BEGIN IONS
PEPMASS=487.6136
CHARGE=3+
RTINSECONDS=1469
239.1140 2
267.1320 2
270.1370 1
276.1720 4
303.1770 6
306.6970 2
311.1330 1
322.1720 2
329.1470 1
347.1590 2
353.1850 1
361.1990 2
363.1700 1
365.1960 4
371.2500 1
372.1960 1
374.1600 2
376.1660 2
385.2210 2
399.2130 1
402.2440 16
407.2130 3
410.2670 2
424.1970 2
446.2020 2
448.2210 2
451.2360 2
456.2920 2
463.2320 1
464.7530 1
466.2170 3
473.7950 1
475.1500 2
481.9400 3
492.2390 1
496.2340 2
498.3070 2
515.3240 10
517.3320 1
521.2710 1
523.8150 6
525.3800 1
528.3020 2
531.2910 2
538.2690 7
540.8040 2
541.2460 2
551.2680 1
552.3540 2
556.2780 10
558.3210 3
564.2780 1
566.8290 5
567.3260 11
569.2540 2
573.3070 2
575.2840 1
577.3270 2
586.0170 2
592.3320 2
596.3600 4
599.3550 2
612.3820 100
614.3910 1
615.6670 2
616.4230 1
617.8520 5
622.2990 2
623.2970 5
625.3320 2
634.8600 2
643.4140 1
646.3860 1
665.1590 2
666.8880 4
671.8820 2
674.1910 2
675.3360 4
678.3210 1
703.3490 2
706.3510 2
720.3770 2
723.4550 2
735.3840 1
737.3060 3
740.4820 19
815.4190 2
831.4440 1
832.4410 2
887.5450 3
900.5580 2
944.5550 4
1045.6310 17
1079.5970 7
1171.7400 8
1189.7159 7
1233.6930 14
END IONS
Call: QVTSTGFKPIVQR (confidence 99%)
PTMs: none; Elemental formula: C65H109N19O19; Calculated monoisotopic mass: 1459.8147 Da; Share of listed intensity explained: 57%; Backbone bonds with an ion: 11 of 12; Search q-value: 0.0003; Organism: Flavobacterium johnsoniae; Specificity: one end was not made by the enzyme; Order not shown by the fragments: Q12-R13
Fragment assignments:
ion	m/z
y2 +QR	303.18
y3 +V	402.24
y4 +I	515.32
y5 +P	612.38
y5 2+	306.70
y6 +K	740.48
y7 +F	887.55
y8 +G	944.56
y9 +T	1045.63
y10 2+ +S	566.83
y11 +T	1233.69
y12 2+ +V	666.89
y3-NH3	385.22
y4-NH3	498.31
y6-NH3	723.46
y10-NH3 2+	558.32
b6-H2O	556.28
b7-H2O	703.35
b8-H2O	831.44
b9-H2O 2+	464.75
b12-H2O 2+	634.86
prec-NH3 3+	481.94
FK internal	276.17

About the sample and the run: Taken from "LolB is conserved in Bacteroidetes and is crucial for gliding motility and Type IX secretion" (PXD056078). organism=Flavobacterium johnsoniae. Proteolysis: trypsin. Spectra were acquired on timsTOF Pro.